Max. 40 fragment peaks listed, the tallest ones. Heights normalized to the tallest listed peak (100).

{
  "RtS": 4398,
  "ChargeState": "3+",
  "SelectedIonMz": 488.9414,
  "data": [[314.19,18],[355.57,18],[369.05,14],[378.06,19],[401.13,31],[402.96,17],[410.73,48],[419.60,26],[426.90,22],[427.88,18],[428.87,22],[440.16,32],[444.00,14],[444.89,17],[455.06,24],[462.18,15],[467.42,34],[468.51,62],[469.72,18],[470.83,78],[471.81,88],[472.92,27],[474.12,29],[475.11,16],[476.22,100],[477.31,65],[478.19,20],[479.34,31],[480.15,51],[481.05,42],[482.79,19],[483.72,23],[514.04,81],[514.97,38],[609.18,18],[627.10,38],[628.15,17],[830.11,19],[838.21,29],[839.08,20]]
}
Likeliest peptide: APLIDVTQLGYFK
Est. probability: 90%
Mods: none | Calculated monoisotopic mass: 1463.8024 Da | Precursor error: -0.0 ppm | Matched intensity: 36% | Cleavages seen: 4 of 12 | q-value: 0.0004 | Precursor neutral mass: 1463.802 Da | Order not fixed by the main ion series: A1-V6, G10-K13
Interpreted peaks:
314.19,y5(2+)
355.57,b7(2+)
378.06,y6(2+)
410.73,b8-18(2+)
419.60,b8(2+) or y7-18(2+)
428.87,y7(2+)
476.22,b9(2+)
482.79,precursor-18(3+)
514.04,y4
609.18,b6
627.10,y5
628.15,y5 M+1
838.21,b8
839.08,b8 M+1

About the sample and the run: Enzymatic digestion was performed using trypsin. MS/MS fragmentation: CID. MS2 resolution: low (0.5 m/z tolerance).